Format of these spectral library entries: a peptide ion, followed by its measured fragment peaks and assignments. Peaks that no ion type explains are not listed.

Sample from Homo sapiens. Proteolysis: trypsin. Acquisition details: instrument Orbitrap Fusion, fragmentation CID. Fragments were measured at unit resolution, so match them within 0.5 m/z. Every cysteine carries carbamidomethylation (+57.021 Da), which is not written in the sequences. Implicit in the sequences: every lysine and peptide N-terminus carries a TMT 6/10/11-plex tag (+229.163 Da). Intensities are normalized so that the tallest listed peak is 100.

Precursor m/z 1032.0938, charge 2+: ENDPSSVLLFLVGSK
520.3 = 18 (y3)
588.2 = 85 (b3)
619.2 = 12 (y4)
732.4 = 17 (y5)
879.5 = 17 (y6)
958.6 = 15 (b7)
992.6 = 35 (y7)
993.6 = 21 (y7 13C)
1071.5 = 25 (b8)
1105.8 = 16 (y8)
1184.7 = 13 (b9)
1331.6 = 16 (b10)
1476.0 = 100 (y12)
1477.1 = 17 (y12 13C)
Conf.: almost certain